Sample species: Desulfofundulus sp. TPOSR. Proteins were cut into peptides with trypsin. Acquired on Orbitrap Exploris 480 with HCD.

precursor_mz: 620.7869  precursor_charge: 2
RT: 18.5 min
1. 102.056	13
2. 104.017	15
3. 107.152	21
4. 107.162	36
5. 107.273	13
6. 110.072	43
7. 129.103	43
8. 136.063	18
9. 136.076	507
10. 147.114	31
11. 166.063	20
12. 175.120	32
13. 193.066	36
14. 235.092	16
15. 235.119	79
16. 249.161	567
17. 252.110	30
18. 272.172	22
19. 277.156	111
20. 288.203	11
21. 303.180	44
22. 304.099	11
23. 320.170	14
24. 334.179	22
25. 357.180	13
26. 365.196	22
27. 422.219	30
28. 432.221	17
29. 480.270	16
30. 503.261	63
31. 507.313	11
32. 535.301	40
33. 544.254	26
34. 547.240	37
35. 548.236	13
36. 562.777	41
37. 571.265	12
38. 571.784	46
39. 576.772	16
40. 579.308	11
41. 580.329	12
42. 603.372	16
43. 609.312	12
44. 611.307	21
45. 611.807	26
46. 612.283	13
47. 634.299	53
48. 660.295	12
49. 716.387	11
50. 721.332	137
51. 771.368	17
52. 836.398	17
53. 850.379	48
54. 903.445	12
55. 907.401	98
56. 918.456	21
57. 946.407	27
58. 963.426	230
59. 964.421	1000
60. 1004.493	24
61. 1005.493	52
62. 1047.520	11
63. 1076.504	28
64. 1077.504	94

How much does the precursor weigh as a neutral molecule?
M = (m/z − 1.00728) × 2 = 1239.559 Da.

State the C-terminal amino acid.
Arginine, R.

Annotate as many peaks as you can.
imm(E) = 102.056 | imm(Y) = 136.076 | y(1) = 175.120 | a(2) = 249.161 | b(2) = 277.156 | y(3) = 303.180 | b(3) = 334.179 | internal-LGGE = 357.180 | y(4) = 432.221 | y(5) = 503.261 | p-NH3^2 = 612.283 | y(6) = 634.299 | y(7) = 721.332 | y(8) = 850.379 | y(9) = 907.401 | y(10)-H2O = 946.407 | y(10) = 964.421 | y(11) = 1077.504

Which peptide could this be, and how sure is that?
YLGGESMAEGAR
Conf.: 0.99
Alternative assignments: none

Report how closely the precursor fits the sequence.
Taking 620.7850 as the calculated m/z, the error equals +3.1 ppm.

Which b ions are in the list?
b2 and b3.